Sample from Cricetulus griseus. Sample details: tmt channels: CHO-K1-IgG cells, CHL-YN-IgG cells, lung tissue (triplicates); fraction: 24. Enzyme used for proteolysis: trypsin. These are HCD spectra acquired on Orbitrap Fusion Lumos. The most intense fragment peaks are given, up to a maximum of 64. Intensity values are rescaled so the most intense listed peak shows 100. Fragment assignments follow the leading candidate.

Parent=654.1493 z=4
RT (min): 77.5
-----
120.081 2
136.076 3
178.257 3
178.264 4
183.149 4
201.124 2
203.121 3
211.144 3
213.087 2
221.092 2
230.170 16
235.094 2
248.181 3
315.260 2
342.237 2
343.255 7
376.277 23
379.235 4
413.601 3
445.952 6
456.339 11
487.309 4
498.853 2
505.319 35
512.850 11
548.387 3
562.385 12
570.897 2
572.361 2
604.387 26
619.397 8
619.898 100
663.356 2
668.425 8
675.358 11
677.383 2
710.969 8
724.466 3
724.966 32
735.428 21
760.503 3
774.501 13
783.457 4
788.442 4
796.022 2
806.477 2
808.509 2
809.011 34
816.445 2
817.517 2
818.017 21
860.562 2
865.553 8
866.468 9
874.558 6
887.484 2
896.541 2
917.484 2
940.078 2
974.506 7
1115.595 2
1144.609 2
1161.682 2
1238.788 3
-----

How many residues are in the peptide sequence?
Peptide length = 17 residues.

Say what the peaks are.
376.277 is y1 | 505.319 is y2 | 604.387 is y3 | 735.428 is y4 | 866.468 is y5 | 343.255 is b1 | 456.339 is b2 | 512.850 is b5²⁺ | 562.385 is b6²⁺ | 1238.788 is b7 | 619.898 is b7²⁺ | 668.425 is b8²⁺ | 724.966 is b9²⁺ | 774.501 is b10²⁺ | 818.017 is b11²⁺ | 874.558 is b12²⁺ | 940.078 is b13²⁺ | 487.309 is y2-H2O | 809.011 is b11-H2O²⁺ | 865.553 is b12-H2O²⁺ | 315.260 is a1 | 183.149 is internal-LP-CO | 201.124 is internal-SL | 211.144 is internal-LP | 213.087 is internal-DP | 572.361 is internal-K(tmt)VD | 783.457 is internal-PNK(tmt)VD | 230.170 is tag ion

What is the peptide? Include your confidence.
(tmt)-ILPNK(tmt)VDPLVSLMMVEK(tmt)
Assignment confidence: secure, 99%
Also possible: none

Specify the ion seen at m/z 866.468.
For m/z 866.468, the assignment is y5: the last 5 residues (MMVEK), charge 1+.